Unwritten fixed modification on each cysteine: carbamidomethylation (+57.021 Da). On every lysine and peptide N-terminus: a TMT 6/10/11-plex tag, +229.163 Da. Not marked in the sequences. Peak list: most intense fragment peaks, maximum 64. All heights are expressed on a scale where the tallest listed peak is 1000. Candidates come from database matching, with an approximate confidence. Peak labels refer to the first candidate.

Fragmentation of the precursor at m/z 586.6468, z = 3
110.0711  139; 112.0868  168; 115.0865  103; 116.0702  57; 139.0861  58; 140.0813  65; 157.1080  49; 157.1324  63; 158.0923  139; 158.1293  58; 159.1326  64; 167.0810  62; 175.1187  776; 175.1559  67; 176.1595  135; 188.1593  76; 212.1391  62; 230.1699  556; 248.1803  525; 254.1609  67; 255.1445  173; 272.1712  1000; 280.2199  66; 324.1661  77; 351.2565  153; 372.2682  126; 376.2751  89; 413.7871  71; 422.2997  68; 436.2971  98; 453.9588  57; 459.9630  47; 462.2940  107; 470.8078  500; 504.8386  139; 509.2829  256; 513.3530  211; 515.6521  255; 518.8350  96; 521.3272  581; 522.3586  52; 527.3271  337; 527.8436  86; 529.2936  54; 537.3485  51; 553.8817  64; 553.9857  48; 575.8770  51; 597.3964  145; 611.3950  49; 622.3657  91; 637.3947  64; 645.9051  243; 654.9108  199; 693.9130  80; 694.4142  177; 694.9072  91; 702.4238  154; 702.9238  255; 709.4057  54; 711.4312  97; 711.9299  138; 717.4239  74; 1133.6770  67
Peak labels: Imm-R-NH3 = 112.0868, y1-H2O = 157.1080, y1-NH3 = 158.0923, y1 = 175.1187, intact tag = 230.1699, y2-H2O = 254.1609, y2-NH3 = 255.1445, y2 = 272.1712, b2^2+ = 372.2682, b3^2+ = 436.2971, b4-H3PO4^2+ = 470.8078, y5-H3PO4 = 509.2829, precursor-H3PO4^3+ = 553.9857, b6-H3PO4^2+ = 575.8770, b7-H3PO4^2+ = 611.3950, y6-H3PO4 = 622.3657, b8-H3PO4^2+ = 694.9072, b5-H2O = 1133.6770
Match: KRQS(ph)LPAS(ph)PR (confidence 99%)
Molecular formula: C64[13C]8H128N20[15N]2O24P2 | Calculated monoisotopic mass: 1756.9156 Da | Mass error: +1.7 ppm | Matched intensity: 42% | Precursor neutral mass: 1756.919 Da | Residues the ladder does not order: K1-R2, S4-S8

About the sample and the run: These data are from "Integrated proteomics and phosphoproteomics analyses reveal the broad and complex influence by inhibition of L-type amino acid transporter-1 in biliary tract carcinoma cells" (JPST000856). The material is from Homo sapiens. Four biliary tract cancer cell lines were treated with the LAT1-specific inhibitor JPH203 to examine changes in protein expression and phosphorylation signalling. Treated and control samples of each cell line were labelled with tandem mass tags and analysed as whole proteome and as IMAC-enriched phosphoproteome, each labelled set split into several fractions. Sample conditions: strain: KKU-213; material: biliary tract cancer cells; extract: IMAC phosphopeptide enrichment. Enzymatic digestion was performed using trypsin. The experiment used Q Exactive as its mass spectrometer.